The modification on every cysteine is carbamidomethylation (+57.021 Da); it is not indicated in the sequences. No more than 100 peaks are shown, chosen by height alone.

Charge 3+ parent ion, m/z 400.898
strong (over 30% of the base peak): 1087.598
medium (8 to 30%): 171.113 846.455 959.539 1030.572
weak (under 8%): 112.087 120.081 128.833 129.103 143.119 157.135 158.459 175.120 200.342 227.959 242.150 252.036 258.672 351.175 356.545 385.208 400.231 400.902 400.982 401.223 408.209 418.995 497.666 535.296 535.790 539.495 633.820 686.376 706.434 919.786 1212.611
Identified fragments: [(175.120, "y1 +R"), (258.672, "y4 2+ +KGR"), (846.455, "y8"), (959.539, "y9 +L"), (1030.572, "y10 +A"), (1087.598, "y11 +G"), (171.113, "b2 +LG"), (242.150, "b3 +A"), (535.296, "y11-H2O 2+"), (535.790, "y11-NH3 2+"), (143.119, "a2"), (112.087, "R-NH3 immonium")]
Possible identities:
1) LGALSAGDKGRR (confident, 99%)
Theoretical neutral mass: 1199.6735 Da; Matched intensity: 83%; Order not fixed by the main ion series: S5-D8, K9-R11

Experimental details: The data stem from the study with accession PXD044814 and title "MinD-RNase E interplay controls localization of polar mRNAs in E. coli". The sample was obtained from Escherichia coli. Recorded for this sample: strain: chi1488 (minicell-producing); material: minicells (cell poles); extract: anti-GFP pull-down of MS2-GFP-bound RNA, on-bead tryptic digest. Enzyme used for proteolysis: trypsin. The mass spectrometer used for acquisition was Q Exactive Plus. These are deconvoluted peaks, so an ion of higher charge, the precursor included, can appear at its 1+ m/z.